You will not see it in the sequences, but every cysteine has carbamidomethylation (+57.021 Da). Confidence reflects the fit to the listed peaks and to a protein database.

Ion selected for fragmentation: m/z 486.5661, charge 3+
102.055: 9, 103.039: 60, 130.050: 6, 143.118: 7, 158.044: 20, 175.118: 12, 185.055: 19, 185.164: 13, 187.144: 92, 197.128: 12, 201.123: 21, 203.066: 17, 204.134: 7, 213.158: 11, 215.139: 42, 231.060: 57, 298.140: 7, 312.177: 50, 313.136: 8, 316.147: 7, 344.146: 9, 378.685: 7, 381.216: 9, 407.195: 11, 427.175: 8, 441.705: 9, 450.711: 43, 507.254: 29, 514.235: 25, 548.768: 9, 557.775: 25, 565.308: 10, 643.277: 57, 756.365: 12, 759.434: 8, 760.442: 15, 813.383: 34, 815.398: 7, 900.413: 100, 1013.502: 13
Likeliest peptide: N(+0.98)DITLSGLESDHR
Certainty: 99%
Modifications: deamidation on N1 | Calculated mass: 1456.6794 Da | Matched intensity: 77% | Bond coverage: 10 of 12 | Taxon: Homo sapiens
Identified fragments:
- imm(E), 102.06
- y(1), 175.12
- internal IT-CO, 187.14
- internal IT-H2O, 197.13
- internal LS, 201.12
- a(2), 203.07
- internal IT, 215.14
- b(2), 231.06
- y(2), 312.18
- y(5)-H2O 2+, 313.14
- a(3), 316.15
- b(3), 344.15
- y(6) 2+, 378.69
- y(7) 2+, 407.20
- y(8)-H2O 2+, 441.71
- y(8) 2+, 450.71
- y(9) 2+, 507.25
- y(4), 514.24
- y(10)-H2O 2+, 548.77
- y(10) 2+, 557.78
- y(5), 643.28
- y(6), 756.37
- y(7), 813.38
- y(8), 900.41
- y(9), 1013.50

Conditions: Taxon: Homo sapiens. Proteins were cut into peptides with trypsin. The fragmentation method was HCD.